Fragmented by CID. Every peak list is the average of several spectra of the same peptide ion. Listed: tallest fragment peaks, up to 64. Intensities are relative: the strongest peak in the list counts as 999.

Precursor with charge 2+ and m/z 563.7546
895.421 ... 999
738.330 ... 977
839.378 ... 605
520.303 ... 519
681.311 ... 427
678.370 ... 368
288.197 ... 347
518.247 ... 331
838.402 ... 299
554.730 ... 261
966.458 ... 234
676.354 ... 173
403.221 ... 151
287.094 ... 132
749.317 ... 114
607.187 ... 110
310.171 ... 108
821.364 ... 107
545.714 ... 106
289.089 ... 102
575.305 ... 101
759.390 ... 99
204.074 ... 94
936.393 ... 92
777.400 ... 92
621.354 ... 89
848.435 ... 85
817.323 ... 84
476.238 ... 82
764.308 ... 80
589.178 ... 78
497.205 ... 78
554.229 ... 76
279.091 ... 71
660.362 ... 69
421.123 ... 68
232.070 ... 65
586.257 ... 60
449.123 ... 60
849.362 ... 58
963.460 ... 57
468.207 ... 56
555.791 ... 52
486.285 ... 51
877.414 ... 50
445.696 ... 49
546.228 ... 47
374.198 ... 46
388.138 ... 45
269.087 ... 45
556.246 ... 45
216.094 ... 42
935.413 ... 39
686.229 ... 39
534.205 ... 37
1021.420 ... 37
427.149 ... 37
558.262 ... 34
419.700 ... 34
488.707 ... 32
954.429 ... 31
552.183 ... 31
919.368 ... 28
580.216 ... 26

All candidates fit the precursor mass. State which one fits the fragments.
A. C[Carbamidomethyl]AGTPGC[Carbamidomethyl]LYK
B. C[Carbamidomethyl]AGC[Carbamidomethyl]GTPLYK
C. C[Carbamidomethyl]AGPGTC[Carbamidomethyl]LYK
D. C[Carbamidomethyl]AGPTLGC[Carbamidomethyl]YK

(B)

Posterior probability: 99%
Labelled peaks: 204.074 a2 | 232.070 b2 | 289.089 b3 | 310.171 y2 | 374.198 int PLY | 419.700 y7(2+) | 421.123 a4 | 449.123 b4 | 520.303 y4 | 589.178 b6-18 | 607.187 b6 | 621.354 y5 | 660.362 y6-18 | 678.370 y6 | 686.229 b7-18 | 817.323 b8 | 821.364 y7-17 | 838.402 y7 | 877.414 y8-18 | 895.421 y8 | 966.458 y9